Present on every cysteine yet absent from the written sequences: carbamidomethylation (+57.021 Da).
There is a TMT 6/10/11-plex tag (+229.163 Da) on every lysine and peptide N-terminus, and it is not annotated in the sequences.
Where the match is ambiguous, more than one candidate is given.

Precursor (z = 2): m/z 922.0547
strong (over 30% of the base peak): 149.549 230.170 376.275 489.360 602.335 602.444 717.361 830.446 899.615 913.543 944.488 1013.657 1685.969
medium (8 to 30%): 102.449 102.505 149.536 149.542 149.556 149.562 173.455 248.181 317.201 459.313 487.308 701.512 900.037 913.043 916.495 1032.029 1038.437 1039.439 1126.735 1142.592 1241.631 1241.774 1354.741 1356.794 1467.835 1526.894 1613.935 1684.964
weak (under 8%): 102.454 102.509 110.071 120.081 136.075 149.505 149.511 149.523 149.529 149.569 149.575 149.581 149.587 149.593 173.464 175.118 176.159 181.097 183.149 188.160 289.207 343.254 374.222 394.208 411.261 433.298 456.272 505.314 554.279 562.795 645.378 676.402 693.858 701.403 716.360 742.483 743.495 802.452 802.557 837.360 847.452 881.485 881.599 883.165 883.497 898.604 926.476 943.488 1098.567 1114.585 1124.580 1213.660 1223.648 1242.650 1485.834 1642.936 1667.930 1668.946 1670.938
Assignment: SGLDDINPTVLLK, probability 0.99
Chemical formula: C77[13C]8H145N17[15N]2O25 | Calculated monoisotopic mass: 1842.0868 Da | Error: +4.4 ppm | Explained intensity: 62% | From protein: Prostaglandin G/H synthase 2 (PTGS2, P35354) | Precursor neutral mass: 1842.095 Da
Fragment annotation: cleaved tag at 230.170 | a1 at 289.207 | b1 at 317.201 | b2 at 374.222 | y1 at 376.275 | internal PTVL at 411.261 | a3 at 459.313 | b3 at 487.308 | y2 at 489.360 | b4 at 602.335 | y3 at 602.444 | y4 at 701.512 | b5 at 717.361 | a6 at 802.452 | y5 at 802.557 | b6 at 830.446 | y6-18 at 881.599 | y6 at 899.615 | p-18^2+ at 913.043 | p-17^2+ at 913.543 | a7 at 916.495 | b7-18 at 926.476 | b7 at 944.488 | y7 at 1013.657 | b9-18 at 1124.580 | y8 at 1126.735 | b9 at 1142.592 | b10-18 at 1223.648 | y9 at 1241.774 | b11 at 1354.741 | y10 at 1356.794 | b12 at 1467.835 | y12 at 1526.894

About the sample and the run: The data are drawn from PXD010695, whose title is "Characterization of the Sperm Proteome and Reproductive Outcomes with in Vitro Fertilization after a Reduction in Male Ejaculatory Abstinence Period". The sample was prepared from Homo sapiens. Experimental condition: material: sperm from semen; clinical group: normal. Proteins were proteolysed with trypsin. Setup: Orbitrap Fusion, HCD.